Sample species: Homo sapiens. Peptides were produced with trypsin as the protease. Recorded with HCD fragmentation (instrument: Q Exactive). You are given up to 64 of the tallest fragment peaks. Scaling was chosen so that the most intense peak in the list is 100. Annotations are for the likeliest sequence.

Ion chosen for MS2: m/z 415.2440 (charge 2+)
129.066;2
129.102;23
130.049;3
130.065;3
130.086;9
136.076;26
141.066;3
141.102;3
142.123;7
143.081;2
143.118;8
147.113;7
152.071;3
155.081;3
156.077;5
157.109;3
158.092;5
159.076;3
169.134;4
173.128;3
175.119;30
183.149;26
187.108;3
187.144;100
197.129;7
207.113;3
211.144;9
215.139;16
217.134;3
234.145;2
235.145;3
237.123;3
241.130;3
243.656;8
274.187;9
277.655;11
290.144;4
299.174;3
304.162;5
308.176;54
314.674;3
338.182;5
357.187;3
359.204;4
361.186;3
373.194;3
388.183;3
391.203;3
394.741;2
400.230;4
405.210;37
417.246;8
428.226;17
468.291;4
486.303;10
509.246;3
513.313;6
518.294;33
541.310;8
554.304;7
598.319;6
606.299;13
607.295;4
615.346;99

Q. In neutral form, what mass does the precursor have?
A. First m/z − 1.00728, then × 2: 828.473 Da.

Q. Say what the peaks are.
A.
y2 +RE 304.162
y3 +T 405.210
y4 +I 518.294
y5 +P 615.346
y5 2+ 308.176
b2 +TI 215.139
y1-H2O 130.049
y3-NH3 388.183
y5-NH3 598.319
y5-H2O 2+ 299.174
b2-H2O 197.129
a2 187.144
int IP-CO 183.149
int IP 211.144
int PITR 468.291

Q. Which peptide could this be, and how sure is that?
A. TIPITRE
How sure: 95%

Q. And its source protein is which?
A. Alpha-crystallin B chain (CRYAB, P02511), residues 158 to 164.

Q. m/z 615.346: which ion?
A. Peak m/z 615.346 -> y5: the last 5 residues (PITRE), charge 1+.

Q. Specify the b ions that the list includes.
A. b2.